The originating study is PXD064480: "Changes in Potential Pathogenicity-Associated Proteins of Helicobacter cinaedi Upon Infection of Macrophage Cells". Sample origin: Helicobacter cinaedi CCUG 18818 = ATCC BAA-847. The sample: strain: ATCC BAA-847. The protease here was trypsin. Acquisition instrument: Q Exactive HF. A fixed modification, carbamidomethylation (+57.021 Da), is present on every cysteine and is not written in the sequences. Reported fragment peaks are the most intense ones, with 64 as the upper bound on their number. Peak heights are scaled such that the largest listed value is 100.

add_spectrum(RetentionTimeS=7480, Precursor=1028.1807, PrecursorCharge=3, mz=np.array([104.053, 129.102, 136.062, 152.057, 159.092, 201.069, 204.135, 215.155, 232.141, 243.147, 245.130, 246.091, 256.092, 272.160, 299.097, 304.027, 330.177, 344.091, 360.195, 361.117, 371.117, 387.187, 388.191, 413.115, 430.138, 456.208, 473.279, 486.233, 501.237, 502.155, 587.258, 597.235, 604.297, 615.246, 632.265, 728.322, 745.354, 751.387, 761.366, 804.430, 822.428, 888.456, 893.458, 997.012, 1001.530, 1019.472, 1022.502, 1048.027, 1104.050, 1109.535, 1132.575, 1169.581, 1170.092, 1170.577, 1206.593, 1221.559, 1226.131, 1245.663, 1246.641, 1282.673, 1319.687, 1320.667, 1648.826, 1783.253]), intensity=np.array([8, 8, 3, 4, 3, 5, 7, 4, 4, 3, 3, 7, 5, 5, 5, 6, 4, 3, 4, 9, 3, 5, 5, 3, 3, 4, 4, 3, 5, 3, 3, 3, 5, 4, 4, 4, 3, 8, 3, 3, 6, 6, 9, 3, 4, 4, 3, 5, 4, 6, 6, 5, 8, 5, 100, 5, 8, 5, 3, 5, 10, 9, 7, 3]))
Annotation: y11 = 1206.593, y12 = 1319.687, b3 = 361.117, y8 = 893.458, y22 2+ = 1226.131, M immonium = 104.053, y21 2+ isotope = 1170.092, y6 = 751.387, y15 = 1648.826, b2 = 246.091, y7 = 822.428, y10 = 1109.535, internal SAL = 272.160, y21 2+ = 1169.581, internal DSAL = 387.187, y23 2+ = 1282.673, y2 = 232.141, y4 = 473.279, internal SNK = 330.177, y20 2+ = 1104.050, b6 = 632.265, b6-NH3 = 615.246, internal PSEAA = 456.208, b7-NH3 = 728.322, y3 = 360.195, y9 = 1022.502, b5-NH3 = 502.155, y18 2+ = 997.012, W immonium = 159.092, b3-NH3 = 344.091, b4-H2O = 430.138, b7 = 745.354, internal IM = 245.130
Matches:
1. MNDSALIMLTSAWSNKIPSEAAFMLQGR - 0.99
Mods: none
Formula: C134H216N36O41S3
Precursor error: +3.8 ppm
Bond coverage: 18 of 27
Source protein: TM2 domain protein (HCBAA847_0132, A0AAI8QFY4)
Residues: 1-28
Protein's organism: Helicobacter cinaedi
Order taken from the database: M1-N2, S4-A5, L9-T10, S11-W13, S14-K16, F23-M24, G27-R28